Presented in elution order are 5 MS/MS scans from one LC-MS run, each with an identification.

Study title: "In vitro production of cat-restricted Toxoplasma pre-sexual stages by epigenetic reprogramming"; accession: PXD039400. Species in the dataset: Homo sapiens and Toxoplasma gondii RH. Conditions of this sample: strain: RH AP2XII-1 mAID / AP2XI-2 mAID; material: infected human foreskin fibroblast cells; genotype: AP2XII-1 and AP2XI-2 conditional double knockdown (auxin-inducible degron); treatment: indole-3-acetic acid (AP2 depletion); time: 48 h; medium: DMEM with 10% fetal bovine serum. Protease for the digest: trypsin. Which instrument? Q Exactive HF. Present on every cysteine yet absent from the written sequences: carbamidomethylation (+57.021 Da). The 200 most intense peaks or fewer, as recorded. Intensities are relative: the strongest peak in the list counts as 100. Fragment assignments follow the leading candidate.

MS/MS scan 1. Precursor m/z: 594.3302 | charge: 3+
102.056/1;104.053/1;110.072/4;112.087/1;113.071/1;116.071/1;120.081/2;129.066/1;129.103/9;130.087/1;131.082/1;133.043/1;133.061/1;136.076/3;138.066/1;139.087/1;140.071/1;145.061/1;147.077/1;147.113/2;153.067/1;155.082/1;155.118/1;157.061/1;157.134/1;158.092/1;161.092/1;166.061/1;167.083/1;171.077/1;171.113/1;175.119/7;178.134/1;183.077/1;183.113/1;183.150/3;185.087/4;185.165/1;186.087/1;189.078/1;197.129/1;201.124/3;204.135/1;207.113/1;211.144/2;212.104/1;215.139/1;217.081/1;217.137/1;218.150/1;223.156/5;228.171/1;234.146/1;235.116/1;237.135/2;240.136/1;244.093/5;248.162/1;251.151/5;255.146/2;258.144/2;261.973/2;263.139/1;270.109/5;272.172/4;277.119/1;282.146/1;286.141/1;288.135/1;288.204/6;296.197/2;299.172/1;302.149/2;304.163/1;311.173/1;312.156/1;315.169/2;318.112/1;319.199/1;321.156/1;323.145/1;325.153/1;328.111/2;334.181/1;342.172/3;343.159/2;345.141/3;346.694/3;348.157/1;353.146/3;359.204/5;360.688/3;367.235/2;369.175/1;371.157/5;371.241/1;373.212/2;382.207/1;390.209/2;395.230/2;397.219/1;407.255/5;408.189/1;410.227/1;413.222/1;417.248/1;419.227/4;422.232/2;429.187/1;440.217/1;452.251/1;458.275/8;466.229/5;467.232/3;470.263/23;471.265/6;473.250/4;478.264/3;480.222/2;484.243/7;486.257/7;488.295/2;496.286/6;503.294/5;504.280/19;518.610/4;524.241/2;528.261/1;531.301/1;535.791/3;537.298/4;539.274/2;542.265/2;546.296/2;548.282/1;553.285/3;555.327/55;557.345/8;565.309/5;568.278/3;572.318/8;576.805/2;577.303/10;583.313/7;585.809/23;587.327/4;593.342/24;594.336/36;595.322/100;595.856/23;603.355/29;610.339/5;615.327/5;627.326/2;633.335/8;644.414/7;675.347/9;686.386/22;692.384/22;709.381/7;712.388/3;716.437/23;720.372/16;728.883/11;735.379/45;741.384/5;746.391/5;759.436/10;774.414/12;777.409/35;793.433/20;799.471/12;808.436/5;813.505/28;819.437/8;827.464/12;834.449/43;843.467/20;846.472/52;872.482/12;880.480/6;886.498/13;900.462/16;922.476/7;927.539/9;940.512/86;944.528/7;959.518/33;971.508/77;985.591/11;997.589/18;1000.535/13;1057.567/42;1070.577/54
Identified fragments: y1 175.119, y3 359.204, y4 473.250, y5 572.318, y6 735.379, y7 834.449, y8 971.508, y8 2+ 486.257, y9 1070.577, y9 2+ 535.791, y13 2+ 728.883, y14 2+ 777.409, y14 3+ 518.610, b2 228.171, y1-NH3 158.092, y13-NH3 2+ 720.372, b2-NH3 211.144, b4-NH3 2+ 183.113, b5-H2O 2+ 240.136, int(PGD) 270.109, int(VNP) 311.173, int(VPGD) 369.175, int(PGDT) 371.157, int(PGDTI) 484.243, int(PGDTIV) 583.313, immonium H 110.072, immonium R-NH3 112.087, immonium Y 136.076
Sequence: KVPGDTIVHVYVNPSR
Reliability: high
Probable second peptide in the scan: QTDQLVSELR, 2+, precursor 594.82. Ions: y2 288.204, b3 345.141, y3 417.248, y4 504.280, y6 716.437, y8 959.518

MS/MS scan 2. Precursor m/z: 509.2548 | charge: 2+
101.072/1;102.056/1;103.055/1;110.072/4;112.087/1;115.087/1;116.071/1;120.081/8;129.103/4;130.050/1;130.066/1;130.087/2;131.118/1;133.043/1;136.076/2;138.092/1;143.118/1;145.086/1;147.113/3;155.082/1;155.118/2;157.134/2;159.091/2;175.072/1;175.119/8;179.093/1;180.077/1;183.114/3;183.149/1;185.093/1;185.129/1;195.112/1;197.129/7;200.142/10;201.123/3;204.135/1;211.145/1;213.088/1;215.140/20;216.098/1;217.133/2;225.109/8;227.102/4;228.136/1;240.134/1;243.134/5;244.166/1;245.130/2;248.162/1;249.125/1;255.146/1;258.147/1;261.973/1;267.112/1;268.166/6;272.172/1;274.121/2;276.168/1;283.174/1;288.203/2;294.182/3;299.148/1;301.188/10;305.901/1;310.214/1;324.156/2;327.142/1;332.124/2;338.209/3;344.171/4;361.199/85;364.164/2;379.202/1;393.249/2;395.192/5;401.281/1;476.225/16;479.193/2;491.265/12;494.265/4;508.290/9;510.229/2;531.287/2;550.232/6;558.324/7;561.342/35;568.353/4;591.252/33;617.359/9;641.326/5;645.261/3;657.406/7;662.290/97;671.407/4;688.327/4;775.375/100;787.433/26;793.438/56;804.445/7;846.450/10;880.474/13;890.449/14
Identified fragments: y1 175.119, y2 361.199, y3 476.225, y4 591.252, y5 662.290, y6 775.375, b2 243.134, y2-NH3 344.171, y5-NH3 645.261, b3-H2O 338.209, a1 102.056, a2 215.140, int(LA-CO) 157.134, int(LA) 185.129, immonium R-NH3 112.087, immonium W 159.091
Sequence: ELLADDWR
Reliability: high

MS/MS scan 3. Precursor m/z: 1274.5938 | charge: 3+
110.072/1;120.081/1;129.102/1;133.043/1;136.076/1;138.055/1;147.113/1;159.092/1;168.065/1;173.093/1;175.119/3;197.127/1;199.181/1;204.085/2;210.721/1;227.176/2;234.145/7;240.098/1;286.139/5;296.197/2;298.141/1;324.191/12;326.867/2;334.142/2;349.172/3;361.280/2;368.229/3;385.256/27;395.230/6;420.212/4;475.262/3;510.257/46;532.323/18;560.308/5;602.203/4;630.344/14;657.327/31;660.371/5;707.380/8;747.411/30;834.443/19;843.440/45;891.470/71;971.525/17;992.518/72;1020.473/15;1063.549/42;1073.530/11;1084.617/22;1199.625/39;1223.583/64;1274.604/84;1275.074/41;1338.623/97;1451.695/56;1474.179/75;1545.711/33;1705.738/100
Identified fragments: y1 175.119, y3 385.256, y4 532.323, y6 747.411, y7 834.443, y8 891.470, y9 992.518, y10 1063.549, y11 1223.583, y12 1338.623, y13 1451.695, b2 227.176, y3-NH3 368.229, b6-H2O 707.380, a2 199.181, int(AT) 173.093, int(PEA) 298.141, immonium F 120.081, immonium C(cam) 133.043, immonium Y 136.076
Sequence: LLFSTYLGEGPEANSCSSGPDSTLDCATGSSQFPIR
Reliability: fairly high

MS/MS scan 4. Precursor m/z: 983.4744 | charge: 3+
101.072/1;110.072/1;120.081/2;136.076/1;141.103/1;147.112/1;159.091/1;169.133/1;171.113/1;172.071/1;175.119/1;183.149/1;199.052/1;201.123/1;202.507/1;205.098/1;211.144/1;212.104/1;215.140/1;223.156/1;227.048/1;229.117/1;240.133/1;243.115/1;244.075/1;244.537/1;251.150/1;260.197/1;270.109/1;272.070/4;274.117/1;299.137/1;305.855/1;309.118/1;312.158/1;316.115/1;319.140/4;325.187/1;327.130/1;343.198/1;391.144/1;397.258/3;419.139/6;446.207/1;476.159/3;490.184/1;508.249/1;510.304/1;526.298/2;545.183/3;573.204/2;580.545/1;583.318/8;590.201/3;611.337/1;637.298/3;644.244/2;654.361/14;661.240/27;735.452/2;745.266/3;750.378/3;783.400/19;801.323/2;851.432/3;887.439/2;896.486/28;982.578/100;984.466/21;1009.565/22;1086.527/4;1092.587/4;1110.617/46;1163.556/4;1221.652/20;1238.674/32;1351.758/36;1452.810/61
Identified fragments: y1 147.112, y2 260.197, y3 397.258, y4 526.298, y5 583.318, y6 654.361, y7 783.400, y8 896.486, y9 1009.565, y10 1110.617, y11 1238.674, y12 1351.758, y13 1452.810, y25 3+ 887.439, y11-NH3 1221.652, b2-NH3 272.070, b3-NH3 419.139, b4-NH3 476.159, b5-NH3 590.201, b6-NH3 661.240, int(GN) 172.071, int(VT) 201.123, int(FG) 205.098, int(TL) 215.140, int(HL-CO) 223.156, int(EV) 229.117, int(HL) 251.150, int(EGE) 316.115, int(FGN) 319.140, int(TLQ-H2O) 325.187, int(TLQ) 343.198, immonium Q 101.072, immonium H 110.072, immonium F 120.081
Sequence: CQFGNATSSEGEEVTLQTLLEAGEHLK
Reliability: fairly high

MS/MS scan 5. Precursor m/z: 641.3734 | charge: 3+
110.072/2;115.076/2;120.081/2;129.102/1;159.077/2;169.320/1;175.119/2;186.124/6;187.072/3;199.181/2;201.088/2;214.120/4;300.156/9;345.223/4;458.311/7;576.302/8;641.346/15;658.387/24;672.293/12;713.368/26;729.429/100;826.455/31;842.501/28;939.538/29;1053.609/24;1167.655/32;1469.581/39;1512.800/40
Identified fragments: y1 175.119, y3 345.223, y4 458.311, y6 658.387, y7 729.429, y8 842.501, b2 187.072, b3 300.156, a2 159.077, int(AE) 201.088
Sequence: GELLPETLNLLAAELLGR
Reliability: fairly high
Probable second peptide in the scan: NVAEEVIDLLLHSVQSR, 3+, precursor 641.35. Ions: b2 214.120, y6 713.368, y7 826.455, y8 939.538, y10 1167.655